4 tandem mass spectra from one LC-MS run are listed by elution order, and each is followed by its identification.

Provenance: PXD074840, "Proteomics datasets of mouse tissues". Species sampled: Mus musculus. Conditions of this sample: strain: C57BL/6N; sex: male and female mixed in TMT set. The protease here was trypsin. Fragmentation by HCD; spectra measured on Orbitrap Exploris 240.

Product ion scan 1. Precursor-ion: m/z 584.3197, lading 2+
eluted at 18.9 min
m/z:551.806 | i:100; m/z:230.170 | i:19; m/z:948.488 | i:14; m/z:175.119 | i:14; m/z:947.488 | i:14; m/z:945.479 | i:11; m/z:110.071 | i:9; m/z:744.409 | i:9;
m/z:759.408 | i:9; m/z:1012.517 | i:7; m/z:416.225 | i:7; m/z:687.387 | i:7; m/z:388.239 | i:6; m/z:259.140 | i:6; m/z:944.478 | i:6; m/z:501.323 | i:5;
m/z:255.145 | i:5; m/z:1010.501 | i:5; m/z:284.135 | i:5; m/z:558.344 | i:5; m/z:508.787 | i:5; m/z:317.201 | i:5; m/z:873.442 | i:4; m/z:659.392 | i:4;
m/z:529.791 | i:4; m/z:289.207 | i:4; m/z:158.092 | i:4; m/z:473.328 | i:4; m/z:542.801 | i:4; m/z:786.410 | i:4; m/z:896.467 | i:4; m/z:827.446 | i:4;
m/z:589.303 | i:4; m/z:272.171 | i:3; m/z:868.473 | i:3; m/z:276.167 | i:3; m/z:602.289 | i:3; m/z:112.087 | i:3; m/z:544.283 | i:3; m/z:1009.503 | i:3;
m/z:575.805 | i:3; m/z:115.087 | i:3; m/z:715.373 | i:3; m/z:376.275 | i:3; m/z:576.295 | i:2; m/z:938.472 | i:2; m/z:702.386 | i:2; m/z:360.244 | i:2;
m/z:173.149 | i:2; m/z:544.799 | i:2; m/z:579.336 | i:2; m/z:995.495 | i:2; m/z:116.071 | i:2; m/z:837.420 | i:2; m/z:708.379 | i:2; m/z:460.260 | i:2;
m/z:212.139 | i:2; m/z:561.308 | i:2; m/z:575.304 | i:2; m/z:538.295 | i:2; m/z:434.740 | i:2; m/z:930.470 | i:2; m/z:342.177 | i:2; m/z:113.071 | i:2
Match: [TMT6plex]-TEELGHPR
Confidence: confident
Also possible: nothing close
Precursor error: +0.1 ppm
Share of listed intensity explained: 24%
Ions assigned:
m/z:551.806 | i:100 | annotation:unassigned; m/z:230.170 | i:19 | annotation:whole tag; m/z:948.488 | i:14 | annotation:unassigned; m/z:175.119 | i:14 | annotation:y1; m/z:947.488 | i:14 | annotation:unassigned; m/z:945.479 | i:11 | annotation:unassigned; m/z:110.071 | i:9 | annotation:imm H; m/z:744.409 | i:9 | annotation:unassigned;
m/z:759.408 | i:9 | annotation:b5; m/z:1012.517 | i:7 | annotation:unassigned; m/z:416.225 | i:7 | annotation:unassigned; m/z:687.387 | i:7 | annotation:unassigned; m/z:388.239 | i:6 | annotation:unassigned; m/z:259.140 | i:6 | annotation:unassigned; m/z:944.478 | i:6 | annotation:unassigned; m/z:501.323 | i:5 | annotation:unassigned;
m/z:255.145 | i:5 | annotation:y2-NH3; m/z:1010.501 | i:5 | annotation:unassigned; m/z:284.135 | i:5 | annotation:unassigned; m/z:558.344 | i:5 | annotation:unassigned; m/z:508.787 | i:5 | annotation:unassigned; m/z:317.201 | i:5 | annotation:unassigned; m/z:873.442 | i:4 | annotation:unassigned; m/z:659.392 | i:4 | annotation:unassigned;
m/z:529.791 | i:4 | annotation:unassigned; m/z:289.207 | i:4 | annotation:unassigned; m/z:158.092 | i:4 | annotation:y1-NH3; m/z:473.328 | i:4 | annotation:unassigned; m/z:542.801 | i:4 | annotation:unassigned; m/z:786.410 | i:4 | annotation:unassigned; m/z:896.467 | i:4 | annotation:b6; m/z:827.446 | i:4 | annotation:unassigned;
m/z:589.303 | i:4 | annotation:b3; m/z:272.171 | i:3 | annotation:y2; m/z:868.473 | i:3 | annotation:a6; m/z:276.167 | i:3 | annotation:unassigned; m/z:602.289 | i:3 | annotation:unassigned; m/z:112.087 | i:3 | annotation:imm R-NH3; m/z:544.283 | i:3 | annotation:unassigned; m/z:1009.503 | i:3 | annotation:unassigned;
m/z:575.805 | i:3 | annotation:prec-NH3++; m/z:115.087 | i:3 | annotation:unassigned; m/z:715.373 | i:3 | annotation:unassigned; m/z:376.275 | i:3 | annotation:unassigned; m/z:576.295 | i:2 | annotation:unassigned; m/z:938.472 | i:2 | annotation:unassigned; m/z:702.386 | i:2 | annotation:b4; m/z:360.244 | i:2 | annotation:unassigned;
m/z:173.149 | i:2 | annotation:unassigned; m/z:544.799 | i:2 | annotation:unassigned; m/z:579.336 | i:2 | annotation:y5; m/z:995.495 | i:2 | annotation:unassigned; m/z:116.071 | i:2 | annotation:unassigned; m/z:837.420 | i:2 | annotation:y7; m/z:708.379 | i:2 | annotation:y6; m/z:460.260 | i:2 | annotation:b2;
m/z:212.139 | i:2 | annotation:unassigned; m/z:561.308 | i:2 | annotation:a3; m/z:575.304 | i:2 | annotation:unassigned; m/z:538.295 | i:2 | annotation:unassigned; m/z:434.740 | i:2 | annotation:unassigned; m/z:930.470 | i:2 | annotation:unassigned; m/z:342.177 | i:2 | annotation:unassigned; m/z:113.071 | i:2 | annotation:unassigned
Likely co-fragmented peptide: [TMT6plex]-SAIGEGM[Oxidation]TR (2+), giving y2 at 276.167, b2 at 388.239, b3 at 501.323, b4 at 558.344, b5 at 687.387, b6 at 744.409

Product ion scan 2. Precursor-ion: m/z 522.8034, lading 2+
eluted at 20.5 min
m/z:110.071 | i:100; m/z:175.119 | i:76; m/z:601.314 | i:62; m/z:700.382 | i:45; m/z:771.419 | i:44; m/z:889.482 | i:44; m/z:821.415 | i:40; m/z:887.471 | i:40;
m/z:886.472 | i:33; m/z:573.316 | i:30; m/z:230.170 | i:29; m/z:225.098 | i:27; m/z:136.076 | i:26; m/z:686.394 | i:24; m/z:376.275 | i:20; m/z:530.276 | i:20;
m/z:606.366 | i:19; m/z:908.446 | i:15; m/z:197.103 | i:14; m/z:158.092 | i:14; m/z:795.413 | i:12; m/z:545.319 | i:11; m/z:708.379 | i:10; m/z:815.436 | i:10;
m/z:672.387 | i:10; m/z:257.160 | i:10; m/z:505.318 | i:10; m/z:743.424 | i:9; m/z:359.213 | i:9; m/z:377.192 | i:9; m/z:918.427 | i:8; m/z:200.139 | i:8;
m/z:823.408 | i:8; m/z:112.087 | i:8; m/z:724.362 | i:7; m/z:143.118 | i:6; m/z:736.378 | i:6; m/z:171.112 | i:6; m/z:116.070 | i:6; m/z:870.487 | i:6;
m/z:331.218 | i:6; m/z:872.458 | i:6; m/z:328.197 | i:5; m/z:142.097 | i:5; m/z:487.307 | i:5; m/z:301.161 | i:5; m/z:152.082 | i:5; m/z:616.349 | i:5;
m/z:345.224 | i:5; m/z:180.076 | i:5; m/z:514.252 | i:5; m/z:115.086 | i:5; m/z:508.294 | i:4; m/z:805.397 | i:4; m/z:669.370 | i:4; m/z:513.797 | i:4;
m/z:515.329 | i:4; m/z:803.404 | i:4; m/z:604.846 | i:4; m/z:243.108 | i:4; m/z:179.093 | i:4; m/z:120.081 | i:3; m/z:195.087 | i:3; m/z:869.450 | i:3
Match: [TMT6plex]-EGNAVAVR
Confidence: confident
Also possible: nothing close
Precursor error: -0.4 ppm
Share of listed intensity explained: 43%
Ions assigned:
m/z:110.071 | i:100 | annotation:unassigned; m/z:175.119 | i:76 | annotation:y1; m/z:601.314 | i:62 | annotation:b4; m/z:700.382 | i:45 | annotation:b5; m/z:771.419 | i:44 | annotation:b6; m/z:889.482 | i:44 | annotation:unassigned; m/z:821.415 | i:40 | annotation:unassigned; m/z:887.471 | i:40 | annotation:unassigned;
m/z:886.472 | i:33 | annotation:unassigned; m/z:573.316 | i:30 | annotation:a4; m/z:230.170 | i:29 | annotation:whole tag; m/z:225.098 | i:27 | annotation:unassigned; m/z:136.076 | i:26 | annotation:unassigned; m/z:686.394 | i:24 | annotation:y7; m/z:376.275 | i:20 | annotation:unassigned; m/z:530.276 | i:20 | annotation:b3;
m/z:606.366 | i:19 | annotation:unassigned; m/z:908.446 | i:15 | annotation:unassigned; m/z:197.103 | i:14 | annotation:unassigned; m/z:158.092 | i:14 | annotation:y1-NH3; m/z:795.413 | i:12 | annotation:unassigned; m/z:545.319 | i:11 | annotation:unassigned; m/z:708.379 | i:10 | annotation:unassigned; m/z:815.436 | i:10 | annotation:unassigned;
m/z:672.387 | i:10 | annotation:a5; m/z:257.160 | i:10 | annotation:y2-NH3; m/z:505.318 | i:10 | annotation:unassigned; m/z:743.424 | i:9 | annotation:a6; m/z:359.213 | i:9 | annotation:b1; m/z:377.192 | i:9 | annotation:unassigned; m/z:918.427 | i:8 | annotation:unassigned; m/z:200.139 | i:8 | annotation:unassigned;
m/z:823.408 | i:8 | annotation:unassigned; m/z:112.087 | i:8 | annotation:imm R-NH3; m/z:724.362 | i:7 | annotation:unassigned; m/z:143.118 | i:6 | annotation:unassigned; m/z:736.378 | i:6 | annotation:unassigned; m/z:171.112 | i:6 | annotation:unassigned; m/z:116.070 | i:6 | annotation:unassigned; m/z:870.487 | i:6 | annotation:b7;
m/z:331.218 | i:6 | annotation:a1; m/z:872.458 | i:6 | annotation:unassigned; m/z:328.197 | i:5 | annotation:y3-NH3; m/z:142.097 | i:5 | annotation:unassigned; m/z:487.307 | i:5 | annotation:unassigned; m/z:301.161 | i:5 | annotation:unassigned; m/z:152.082 | i:5 | annotation:unassigned; m/z:616.349 | i:5 | annotation:unassigned;
m/z:345.224 | i:5 | annotation:y3; m/z:180.076 | i:5 | annotation:unassigned; m/z:514.252 | i:5 | annotation:unassigned; m/z:115.086 | i:5 | annotation:unassigned; m/z:508.294 | i:4 | annotation:unassigned; m/z:805.397 | i:4 | annotation:unassigned; m/z:669.370 | i:4 | annotation:y7-NH3; m/z:513.797 | i:4 | annotation:prec-H2O++;
m/z:515.329 | i:4 | annotation:y5; m/z:803.404 | i:4 | annotation:unassigned; m/z:604.846 | i:4 | annotation:unassigned; m/z:243.108 | i:4 | annotation:int. GNA; m/z:179.093 | i:4 | annotation:unassigned; m/z:120.081 | i:3 | annotation:unassigned; m/z:195.087 | i:3 | annotation:unassigned; m/z:869.450 | i:3 | annotation:unassigned

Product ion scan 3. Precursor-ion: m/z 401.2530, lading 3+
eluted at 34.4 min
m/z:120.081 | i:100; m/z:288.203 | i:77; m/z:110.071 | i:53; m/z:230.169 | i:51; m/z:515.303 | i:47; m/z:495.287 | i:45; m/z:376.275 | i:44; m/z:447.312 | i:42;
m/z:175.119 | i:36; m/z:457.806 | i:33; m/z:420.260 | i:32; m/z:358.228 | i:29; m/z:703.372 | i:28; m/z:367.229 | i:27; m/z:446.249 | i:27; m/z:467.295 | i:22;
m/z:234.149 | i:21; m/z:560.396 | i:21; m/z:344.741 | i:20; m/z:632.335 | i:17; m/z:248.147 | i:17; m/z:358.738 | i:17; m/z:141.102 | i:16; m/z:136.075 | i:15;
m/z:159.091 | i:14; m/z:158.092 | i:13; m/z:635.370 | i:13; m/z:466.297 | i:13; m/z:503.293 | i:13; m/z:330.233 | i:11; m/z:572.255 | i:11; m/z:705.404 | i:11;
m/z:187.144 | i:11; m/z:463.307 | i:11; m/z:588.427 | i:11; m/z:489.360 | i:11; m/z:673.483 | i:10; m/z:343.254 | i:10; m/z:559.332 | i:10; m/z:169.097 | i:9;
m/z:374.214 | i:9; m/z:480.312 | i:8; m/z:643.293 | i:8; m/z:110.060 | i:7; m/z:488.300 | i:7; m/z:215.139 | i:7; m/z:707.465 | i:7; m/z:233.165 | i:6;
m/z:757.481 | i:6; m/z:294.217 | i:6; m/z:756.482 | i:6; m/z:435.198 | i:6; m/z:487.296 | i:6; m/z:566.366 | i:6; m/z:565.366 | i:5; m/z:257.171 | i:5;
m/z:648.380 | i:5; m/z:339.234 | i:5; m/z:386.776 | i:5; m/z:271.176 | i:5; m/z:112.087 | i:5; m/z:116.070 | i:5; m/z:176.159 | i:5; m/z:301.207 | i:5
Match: [TMT6plex]-GAHFLAK[TMT6plex]
Confidence: confident
Also possible: nothing close
Precursor error: -1.1 ppm
Share of listed intensity explained: 38%
Ions assigned:
m/z:120.081 | i:100 | annotation:imm F; m/z:288.203 | i:77 | annotation:unassigned; m/z:110.071 | i:53 | annotation:imm H; m/z:230.169 | i:51 | annotation:whole tag; m/z:515.303 | i:47 | annotation:unassigned; m/z:495.287 | i:45 | annotation:b3; m/z:376.275 | i:44 | annotation:y1; m/z:447.312 | i:42 | annotation:y2;
m/z:175.119 | i:36 | annotation:unassigned; m/z:457.806 | i:33 | annotation:unassigned; m/z:420.260 | i:32 | annotation:unassigned; m/z:358.228 | i:29 | annotation:b2; m/z:703.372 | i:28 | annotation:unassigned; m/z:367.229 | i:27 | annotation:unassigned; m/z:446.249 | i:27 | annotation:unassigned; m/z:467.295 | i:22 | annotation:a3;
m/z:234.149 | i:21 | annotation:unassigned; m/z:560.396 | i:21 | annotation:y3; m/z:344.741 | i:20 | annotation:unassigned; m/z:632.335 | i:17 | annotation:unassigned; m/z:248.147 | i:17 | annotation:b3++; m/z:358.738 | i:17 | annotation:unassigned; m/z:141.102 | i:16 | annotation:unassigned; m/z:136.075 | i:15 | annotation:unassigned;
m/z:159.091 | i:14 | annotation:unassigned; m/z:158.092 | i:13 | annotation:unassigned; m/z:635.370 | i:13 | annotation:unassigned; m/z:466.297 | i:13 | annotation:unassigned; m/z:503.293 | i:13 | annotation:unassigned; m/z:330.233 | i:11 | annotation:a2; m/z:572.255 | i:11 | annotation:unassigned; m/z:705.404 | i:11 | annotation:unassigned;
m/z:187.144 | i:11 | annotation:unassigned; m/z:463.307 | i:11 | annotation:unassigned; m/z:588.427 | i:11 | annotation:unassigned; m/z:489.360 | i:11 | annotation:unassigned; m/z:673.483 | i:10 | annotation:unassigned; m/z:343.254 | i:10 | annotation:unassigned; m/z:559.332 | i:10 | annotation:unassigned; m/z:169.097 | i:9 | annotation:unassigned;
m/z:374.214 | i:9 | annotation:unassigned; m/z:480.312 | i:8 | annotation:unassigned; m/z:643.293 | i:8 | annotation:unassigned; m/z:110.060 | i:7 | annotation:unassigned; m/z:488.300 | i:7 | annotation:unassigned; m/z:215.139 | i:7 | annotation:unassigned; m/z:707.465 | i:7 | annotation:y4; m/z:233.165 | i:6 | annotation:unassigned;
m/z:757.481 | i:6 | annotation:unassigned; m/z:294.217 | i:6 | annotation:unassigned; m/z:756.482 | i:6 | annotation:unassigned; m/z:435.198 | i:6 | annotation:unassigned; m/z:487.296 | i:6 | annotation:unassigned; m/z:566.366 | i:6 | annotation:unassigned; m/z:565.366 | i:5 | annotation:unassigned; m/z:257.171 | i:5 | annotation:unassigned;
m/z:648.380 | i:5 | annotation:unassigned; m/z:339.234 | i:5 | annotation:unassigned; m/z:386.776 | i:5 | annotation:unassigned; m/z:271.176 | i:5 | annotation:unassigned; m/z:112.087 | i:5 | annotation:unassigned; m/z:116.070 | i:5 | annotation:unassigned; m/z:176.159 | i:5 | annotation:unassigned; m/z:301.207 | i:5 | annotation:unassigned

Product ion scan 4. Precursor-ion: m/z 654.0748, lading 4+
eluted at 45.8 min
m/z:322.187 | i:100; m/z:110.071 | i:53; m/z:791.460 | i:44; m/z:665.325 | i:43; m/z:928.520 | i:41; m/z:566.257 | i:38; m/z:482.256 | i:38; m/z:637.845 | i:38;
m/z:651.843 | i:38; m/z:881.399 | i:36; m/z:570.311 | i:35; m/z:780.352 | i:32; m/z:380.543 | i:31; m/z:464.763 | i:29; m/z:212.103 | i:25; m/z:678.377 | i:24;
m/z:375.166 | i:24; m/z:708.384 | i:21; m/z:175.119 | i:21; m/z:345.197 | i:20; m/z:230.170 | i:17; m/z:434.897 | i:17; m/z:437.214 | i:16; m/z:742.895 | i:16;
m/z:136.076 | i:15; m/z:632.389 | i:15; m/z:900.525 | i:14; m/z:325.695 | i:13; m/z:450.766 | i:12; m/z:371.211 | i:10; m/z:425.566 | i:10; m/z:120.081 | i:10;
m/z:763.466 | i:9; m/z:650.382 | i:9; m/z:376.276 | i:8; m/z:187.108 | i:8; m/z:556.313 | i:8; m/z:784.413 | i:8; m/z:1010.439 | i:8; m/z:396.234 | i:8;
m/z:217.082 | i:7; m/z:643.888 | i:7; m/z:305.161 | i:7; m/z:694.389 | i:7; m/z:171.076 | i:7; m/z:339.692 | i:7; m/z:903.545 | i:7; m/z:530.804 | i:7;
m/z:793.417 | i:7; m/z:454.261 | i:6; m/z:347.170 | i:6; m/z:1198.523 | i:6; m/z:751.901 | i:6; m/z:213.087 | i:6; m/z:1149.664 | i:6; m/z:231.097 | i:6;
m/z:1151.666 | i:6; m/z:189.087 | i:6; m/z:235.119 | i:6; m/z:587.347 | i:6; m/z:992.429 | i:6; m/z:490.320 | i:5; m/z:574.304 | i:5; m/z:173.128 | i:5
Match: [TMT6plex]-DHPVIHPNYLSTETDVEDFR
Confidence: confident
Also possible: nothing close
Precursor error: -0.3 ppm
Share of listed intensity explained: 82%
Ions assigned:
m/z:322.187 | i:100 | annotation:y2; m/z:110.071 | i:53 | annotation:imm H; m/z:791.460 | i:44 | annotation:b5; m/z:665.325 | i:43 | annotation:y5; m/z:928.520 | i:41 | annotation:b6; m/z:566.257 | i:38 | annotation:y4; m/z:482.256 | i:38 | annotation:b2; m/z:637.845 | i:38 | annotation:unassigned;
m/z:651.843 | i:38 | annotation:b9++; m/z:881.399 | i:36 | annotation:y7; m/z:570.311 | i:35 | annotation:b8++; m/z:780.352 | i:32 | annotation:y6; m/z:380.543 | i:31 | annotation:b8+++; m/z:464.763 | i:29 | annotation:b6++; m/z:212.103 | i:25 | annotation:int. PN; m/z:678.377 | i:24 | annotation:b4;
m/z:375.166 | i:24 | annotation:int. PNY; m/z:708.384 | i:21 | annotation:b10++; m/z:175.119 | i:21 | annotation:y1; m/z:345.197 | i:20 | annotation:b1; m/z:230.170 | i:17 | annotation:whole tag; m/z:434.897 | i:17 | annotation:b9+++; m/z:437.214 | i:16 | annotation:y3; m/z:742.895 | i:16 | annotation:b11-H2O++;
m/z:136.076 | i:15 | annotation:imm Y; m/z:632.389 | i:15 | annotation:unassigned; m/z:900.525 | i:14 | annotation:a6; m/z:325.695 | i:13 | annotation:unassigned; m/z:450.766 | i:12 | annotation:unassigned; m/z:371.211 | i:10 | annotation:unassigned; m/z:425.566 | i:10 | annotation:unassigned; m/z:120.081 | i:10 | annotation:imm F;
m/z:763.466 | i:9 | annotation:a5; m/z:650.382 | i:9 | annotation:a4; m/z:376.276 | i:8 | annotation:unassigned; m/z:187.108 | i:8 | annotation:unassigned; m/z:556.313 | i:8 | annotation:unassigned; m/z:784.413 | i:8 | annotation:unassigned; m/z:1010.439 | i:8 | annotation:y8; m/z:396.234 | i:8 | annotation:b5++;
m/z:217.082 | i:7 | annotation:int. TD; m/z:643.888 | i:7 | annotation:unassigned; m/z:305.161 | i:7 | annotation:y2-NH3; m/z:694.389 | i:7 | annotation:unassigned; m/z:171.076 | i:7 | annotation:int. ST-H2O; m/z:339.692 | i:7 | annotation:b4++; m/z:903.545 | i:7 | annotation:unassigned; m/z:530.804 | i:7 | annotation:unassigned;
m/z:793.417 | i:7 | annotation:b12-H2O++; m/z:454.261 | i:6 | annotation:a2; m/z:347.170 | i:6 | annotation:unassigned; m/z:1198.523 | i:6 | annotation:y10; m/z:751.901 | i:6 | annotation:b11++; m/z:213.087 | i:6 | annotation:int. TE-H2O; m/z:1149.664 | i:6 | annotation:unassigned; m/z:231.097 | i:6 | annotation:int. TE;
m/z:1151.666 | i:6 | annotation:unassigned; m/z:189.087 | i:6 | annotation:int. ST; m/z:235.119 | i:6 | annotation:int. HP; m/z:587.347 | i:6 | annotation:unassigned; m/z:992.429 | i:6 | annotation:y8-H2O; m/z:490.320 | i:5 | annotation:unassigned; m/z:574.304 | i:5 | annotation:unassigned; m/z:173.128 | i:5 | annotation:unassigned